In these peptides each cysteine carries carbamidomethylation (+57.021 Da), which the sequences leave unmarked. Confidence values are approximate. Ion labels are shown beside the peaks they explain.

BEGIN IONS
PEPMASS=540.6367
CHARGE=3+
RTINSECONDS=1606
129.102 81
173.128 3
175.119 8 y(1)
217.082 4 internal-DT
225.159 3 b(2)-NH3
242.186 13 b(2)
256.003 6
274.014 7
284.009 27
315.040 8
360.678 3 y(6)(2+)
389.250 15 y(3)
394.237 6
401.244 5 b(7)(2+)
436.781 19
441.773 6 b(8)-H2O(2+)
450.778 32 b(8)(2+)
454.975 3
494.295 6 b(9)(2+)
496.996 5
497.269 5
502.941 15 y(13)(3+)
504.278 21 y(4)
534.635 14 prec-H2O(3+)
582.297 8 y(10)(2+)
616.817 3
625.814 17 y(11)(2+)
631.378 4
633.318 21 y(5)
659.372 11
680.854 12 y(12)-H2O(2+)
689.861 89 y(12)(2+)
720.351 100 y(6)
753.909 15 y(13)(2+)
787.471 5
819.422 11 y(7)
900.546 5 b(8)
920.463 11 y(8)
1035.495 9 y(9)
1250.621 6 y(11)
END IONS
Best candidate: LKKSKDTVSEDTIR
Match probability: 0.99
PTMs: none
Molecular formula: C68H122N20O25
Monoisotopic mass: 1618.8890 Da
Error: -0.4 ppm
Backbone bonds with an ion: 12 of 13
Source protein: Ribosome-recycling factor, mitochondrial (MRRF, Q96E11)
Position in protein: 219-232
Species: Homo sapiens
Neutral mass: 1618.888 Da
Residues whose order the peaks leave open: T12-I13

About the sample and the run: The specimen is from Homo sapiens. The protease used was trypsin. The fragments were produced by HCD.